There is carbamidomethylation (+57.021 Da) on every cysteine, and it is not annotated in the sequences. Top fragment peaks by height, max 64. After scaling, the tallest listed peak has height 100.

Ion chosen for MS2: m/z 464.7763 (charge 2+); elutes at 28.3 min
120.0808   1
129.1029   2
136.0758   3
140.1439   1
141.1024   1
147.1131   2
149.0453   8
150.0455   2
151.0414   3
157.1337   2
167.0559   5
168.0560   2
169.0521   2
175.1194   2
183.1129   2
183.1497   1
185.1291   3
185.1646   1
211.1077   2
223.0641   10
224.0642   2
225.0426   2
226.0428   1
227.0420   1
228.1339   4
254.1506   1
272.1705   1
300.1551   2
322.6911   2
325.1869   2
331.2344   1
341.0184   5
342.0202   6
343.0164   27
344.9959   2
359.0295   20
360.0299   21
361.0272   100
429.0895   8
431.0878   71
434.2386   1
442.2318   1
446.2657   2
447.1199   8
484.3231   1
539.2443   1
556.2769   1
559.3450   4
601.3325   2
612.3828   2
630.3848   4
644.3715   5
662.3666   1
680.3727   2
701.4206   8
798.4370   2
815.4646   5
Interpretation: LNAALDAIK
How sure: 0.90
Modifications: none; Formula: C41H73N11O13; Theoretical neutral mass: 927.5389 Da; Precursor error: -1.0 ppm; Explained intensity: 10%; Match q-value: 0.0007; Precursor neutral mass: 927.538 Da; Residues whose order the peaks leave open: A7-I8
Peak identities: [(147.1131, "y1"), (331.2344, "y3"), (446.2657, "y4"), (559.3450, "y5"), (630.3848, "y6"), (701.4206, "y7"), (815.4646, "y8"), (228.1339, "b2"), (129.1029, "y1-18"), (798.4370, "y8-17"), (211.1077, "b2-17")]

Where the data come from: The digesting enzyme was trypsin. Mass spectrometer: LTQ Orbitrap Elite. Fragmentation method: HCD.